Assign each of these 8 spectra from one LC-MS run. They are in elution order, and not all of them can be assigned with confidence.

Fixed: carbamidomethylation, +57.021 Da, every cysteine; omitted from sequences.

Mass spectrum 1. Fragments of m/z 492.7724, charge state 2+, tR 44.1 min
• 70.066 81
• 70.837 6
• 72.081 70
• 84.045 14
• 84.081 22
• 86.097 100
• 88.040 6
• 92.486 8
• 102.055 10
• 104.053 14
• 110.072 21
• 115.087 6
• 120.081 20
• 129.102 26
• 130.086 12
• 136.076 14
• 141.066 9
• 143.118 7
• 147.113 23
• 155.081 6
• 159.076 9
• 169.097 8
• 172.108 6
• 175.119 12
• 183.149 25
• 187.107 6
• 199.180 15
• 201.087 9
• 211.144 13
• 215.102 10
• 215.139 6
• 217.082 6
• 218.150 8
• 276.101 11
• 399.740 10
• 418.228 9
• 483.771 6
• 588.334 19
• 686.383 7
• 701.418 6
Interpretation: ADPLAVAAEK
Confidence: strong, 90%
PTMs: none; Bonds covered: 5 of 9; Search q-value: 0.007; Species: Dicentrarchus labrax; Precursor neutral mass: 983.530 Da; Order not shown by the fragments: A1-D2, A5-V6, A7-E9
Explained peaks:
ion	m/z
imm(P)	70.07
imm(V)	72.08
imm(E-H2O)	84.05
imm(K-NH3)	84.08
imm(L/I)	86.10
imm(D)	88.04
imm(E)	102.06
y1-H2O	129.10
y1-NH3	130.09
y1	147.11
a2	159.08
internal PL-CO	183.15
internal AE	201.09
internal PL	211.14
y8(2+)	399.74
y4	418.23
p-H2O(2+)	483.77
y6	588.33
y7	701.42

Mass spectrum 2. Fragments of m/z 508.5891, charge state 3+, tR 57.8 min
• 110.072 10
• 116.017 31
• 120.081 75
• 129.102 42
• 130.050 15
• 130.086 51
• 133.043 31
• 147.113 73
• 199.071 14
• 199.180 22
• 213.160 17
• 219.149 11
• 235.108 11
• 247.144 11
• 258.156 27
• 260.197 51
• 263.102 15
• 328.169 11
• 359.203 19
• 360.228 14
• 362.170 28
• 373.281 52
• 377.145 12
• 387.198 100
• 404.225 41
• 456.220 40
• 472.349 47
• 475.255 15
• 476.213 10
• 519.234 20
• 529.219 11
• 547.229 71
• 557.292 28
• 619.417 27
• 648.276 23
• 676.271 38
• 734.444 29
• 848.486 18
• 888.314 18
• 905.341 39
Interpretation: unknown
Precursor neutral mass: 1522.745 Da

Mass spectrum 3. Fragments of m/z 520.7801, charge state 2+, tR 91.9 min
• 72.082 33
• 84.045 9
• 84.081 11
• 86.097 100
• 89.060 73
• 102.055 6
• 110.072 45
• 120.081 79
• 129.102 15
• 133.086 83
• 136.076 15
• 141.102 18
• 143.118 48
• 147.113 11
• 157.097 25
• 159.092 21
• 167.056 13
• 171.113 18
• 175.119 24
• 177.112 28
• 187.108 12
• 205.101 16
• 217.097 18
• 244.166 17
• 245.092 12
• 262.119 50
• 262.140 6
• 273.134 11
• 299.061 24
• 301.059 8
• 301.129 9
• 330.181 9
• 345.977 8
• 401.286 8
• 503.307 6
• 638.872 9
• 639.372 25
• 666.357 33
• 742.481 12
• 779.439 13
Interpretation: FNLFSASVR
Confidence: weak, 60%
Not ruled out: something else - weak, 40%
Precursor neutral mass: 1039.546 Da
Explained peaks:
ion	m/z
imm(V)	72.08
imm(L/I)	86.10
imm(F)	120.08
y1	175.12
b2-NH3	245.09
b2	262.12
y6	666.36
y7	779.44

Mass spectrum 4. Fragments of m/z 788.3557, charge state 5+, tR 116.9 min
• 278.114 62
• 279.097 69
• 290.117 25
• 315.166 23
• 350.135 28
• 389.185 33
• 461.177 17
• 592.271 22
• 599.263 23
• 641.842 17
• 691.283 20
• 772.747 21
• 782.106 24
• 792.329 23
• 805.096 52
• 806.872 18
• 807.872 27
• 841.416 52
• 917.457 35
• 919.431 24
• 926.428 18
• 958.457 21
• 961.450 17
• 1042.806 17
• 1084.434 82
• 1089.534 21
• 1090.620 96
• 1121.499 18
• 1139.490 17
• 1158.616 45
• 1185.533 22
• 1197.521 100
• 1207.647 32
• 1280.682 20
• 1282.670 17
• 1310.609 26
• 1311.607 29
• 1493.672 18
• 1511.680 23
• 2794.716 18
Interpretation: unidentified
Precursor neutral mass: 3936.742 Da

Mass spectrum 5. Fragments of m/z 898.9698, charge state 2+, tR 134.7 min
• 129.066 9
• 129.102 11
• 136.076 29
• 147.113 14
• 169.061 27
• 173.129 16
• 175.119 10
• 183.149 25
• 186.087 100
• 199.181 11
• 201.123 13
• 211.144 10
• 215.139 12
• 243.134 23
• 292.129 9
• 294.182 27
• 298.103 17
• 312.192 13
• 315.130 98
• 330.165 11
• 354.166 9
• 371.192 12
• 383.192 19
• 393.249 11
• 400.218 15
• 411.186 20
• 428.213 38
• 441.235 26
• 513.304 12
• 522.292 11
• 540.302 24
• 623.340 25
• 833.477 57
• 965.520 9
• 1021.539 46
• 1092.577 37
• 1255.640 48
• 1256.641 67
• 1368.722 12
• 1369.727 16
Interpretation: no confident match
Precursor neutral mass: 1795.925 Da

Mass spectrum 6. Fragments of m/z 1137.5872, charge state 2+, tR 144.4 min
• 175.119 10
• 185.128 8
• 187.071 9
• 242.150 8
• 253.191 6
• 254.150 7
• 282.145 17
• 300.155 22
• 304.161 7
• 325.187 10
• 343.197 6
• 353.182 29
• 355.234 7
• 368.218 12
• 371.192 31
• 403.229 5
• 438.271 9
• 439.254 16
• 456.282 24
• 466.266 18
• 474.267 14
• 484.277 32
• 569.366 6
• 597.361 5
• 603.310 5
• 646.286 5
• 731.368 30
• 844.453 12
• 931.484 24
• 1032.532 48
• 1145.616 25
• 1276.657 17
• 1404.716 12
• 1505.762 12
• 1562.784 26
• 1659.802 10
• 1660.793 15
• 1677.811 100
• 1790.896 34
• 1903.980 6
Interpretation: unassigned
Precursor neutral mass: 2273.160 Da

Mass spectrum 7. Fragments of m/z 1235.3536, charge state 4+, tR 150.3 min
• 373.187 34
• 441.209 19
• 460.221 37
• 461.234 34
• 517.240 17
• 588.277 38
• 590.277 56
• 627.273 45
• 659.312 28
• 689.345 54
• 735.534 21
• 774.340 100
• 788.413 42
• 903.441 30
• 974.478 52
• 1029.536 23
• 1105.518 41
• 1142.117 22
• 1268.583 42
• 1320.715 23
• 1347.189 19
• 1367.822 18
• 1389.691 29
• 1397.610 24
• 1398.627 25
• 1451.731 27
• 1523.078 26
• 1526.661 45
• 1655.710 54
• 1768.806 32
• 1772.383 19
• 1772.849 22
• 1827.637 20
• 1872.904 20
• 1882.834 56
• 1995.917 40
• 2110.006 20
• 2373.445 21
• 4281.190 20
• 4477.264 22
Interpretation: none found
Precursor neutral mass: 4937.385 Da

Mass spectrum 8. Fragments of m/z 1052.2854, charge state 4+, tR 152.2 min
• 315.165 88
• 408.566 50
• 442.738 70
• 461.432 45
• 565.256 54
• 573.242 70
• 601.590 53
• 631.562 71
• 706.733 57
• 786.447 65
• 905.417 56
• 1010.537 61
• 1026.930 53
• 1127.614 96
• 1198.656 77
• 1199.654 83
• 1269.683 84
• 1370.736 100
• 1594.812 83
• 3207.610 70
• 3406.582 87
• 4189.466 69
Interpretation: ALDTFEEVLMFFGSSITLQKQLDHVIDFGLRESYEK
Confidence: weak, 60%
Not ruled out: something else - weak, 40%
Precursor neutral mass: 4205.112 Da
Explained peaks:
ion	m/z
b8	905.42
y27(2+)	1594.81
b28-H2O	3207.61

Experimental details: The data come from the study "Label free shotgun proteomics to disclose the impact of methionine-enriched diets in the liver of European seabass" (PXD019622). Sample source (organism): Dicentrarchus labrax. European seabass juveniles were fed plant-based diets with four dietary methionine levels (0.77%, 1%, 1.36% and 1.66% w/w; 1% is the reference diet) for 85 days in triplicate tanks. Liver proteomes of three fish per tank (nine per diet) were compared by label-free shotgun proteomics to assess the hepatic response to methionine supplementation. Sample details: material: liver; time: 85 days of feeding. Protease for the digest: trypsin. Instrument | Q Exactive.